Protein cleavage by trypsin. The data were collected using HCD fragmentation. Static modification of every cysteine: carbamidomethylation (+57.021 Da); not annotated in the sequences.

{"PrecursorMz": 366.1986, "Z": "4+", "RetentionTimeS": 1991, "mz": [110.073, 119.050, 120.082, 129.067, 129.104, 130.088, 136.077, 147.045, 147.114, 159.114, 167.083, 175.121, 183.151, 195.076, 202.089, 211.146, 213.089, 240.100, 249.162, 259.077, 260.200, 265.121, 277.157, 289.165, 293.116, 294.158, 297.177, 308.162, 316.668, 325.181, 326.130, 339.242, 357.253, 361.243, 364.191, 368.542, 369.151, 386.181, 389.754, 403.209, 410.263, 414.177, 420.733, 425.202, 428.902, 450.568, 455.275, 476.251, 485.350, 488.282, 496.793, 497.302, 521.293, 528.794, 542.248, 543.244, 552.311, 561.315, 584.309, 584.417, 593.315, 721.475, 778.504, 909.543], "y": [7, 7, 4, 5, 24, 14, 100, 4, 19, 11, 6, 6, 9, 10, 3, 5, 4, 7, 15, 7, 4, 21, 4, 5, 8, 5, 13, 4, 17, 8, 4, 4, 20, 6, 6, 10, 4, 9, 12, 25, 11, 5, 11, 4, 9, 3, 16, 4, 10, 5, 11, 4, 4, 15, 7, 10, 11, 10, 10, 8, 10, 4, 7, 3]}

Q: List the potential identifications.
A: IYEM[Oxidation]MGHVKPIK
How sure: 0.98

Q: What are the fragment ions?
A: 136.077 imm. Y, 129.104 y1-H2O, 265.121 internal-YE-CO, 357.253 y3, 147.114 y1, 455.275 y8^2+, 249.162 a2, 528.794 y9^2+, 130.088 y1-NH3, 389.754 y7^2+, 496.793 y9-CH4SO^2+, 593.315 y10^2+, 485.350 y4, 584.309 y10-H2O^2+, 561.315 y10-CH4SO^2+, 183.151 internal-PI-CO, 293.116 internal-YE, 584.417 y5, 778.504 y7, 110.073 imm. H, 361.243 y6^2+, 294.158 internal-GHV, 211.146 internal-PI, 326.130 internal-MGH, 339.242 y3-H2O, 260.200 y2, 425.202 internal-MGHV, 277.157 b2, 721.475 y6, 909.543 y8

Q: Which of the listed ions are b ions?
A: b2.

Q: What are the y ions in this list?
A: y1, y2, y3, y4, y5, y6, y7, y8, y9 and y10.